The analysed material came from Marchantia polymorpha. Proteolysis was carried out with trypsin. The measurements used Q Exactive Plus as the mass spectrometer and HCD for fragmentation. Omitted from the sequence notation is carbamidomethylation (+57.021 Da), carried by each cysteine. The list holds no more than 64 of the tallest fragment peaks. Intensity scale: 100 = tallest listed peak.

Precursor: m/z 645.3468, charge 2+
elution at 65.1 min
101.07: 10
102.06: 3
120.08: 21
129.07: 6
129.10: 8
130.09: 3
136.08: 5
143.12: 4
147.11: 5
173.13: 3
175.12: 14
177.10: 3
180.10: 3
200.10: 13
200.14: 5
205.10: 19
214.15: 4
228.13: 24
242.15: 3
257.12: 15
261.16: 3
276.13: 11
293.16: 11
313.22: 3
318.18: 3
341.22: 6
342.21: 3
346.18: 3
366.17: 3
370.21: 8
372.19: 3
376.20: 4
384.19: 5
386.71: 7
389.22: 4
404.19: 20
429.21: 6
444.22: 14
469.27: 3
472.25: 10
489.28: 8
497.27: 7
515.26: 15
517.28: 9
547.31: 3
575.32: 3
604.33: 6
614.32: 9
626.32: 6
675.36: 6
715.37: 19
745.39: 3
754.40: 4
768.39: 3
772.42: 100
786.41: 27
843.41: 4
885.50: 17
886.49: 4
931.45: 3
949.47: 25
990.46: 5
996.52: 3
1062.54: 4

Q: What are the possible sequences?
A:
1. GGILYATVAPGDR [secure, 99%]

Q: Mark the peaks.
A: 175.12 [y1], 444.22 [y4], 515.26 [y5], 614.32 [y6], 715.37 [y7], 786.41 [y8], 949.47 [y9], 228.13 [b3], 341.22 [b4], 575.32 [b6], 768.39 [y8-H2O], 931.45 [y9-H2O], 200.14 [a3], 313.22 [a4], 136.08 [immonium Y]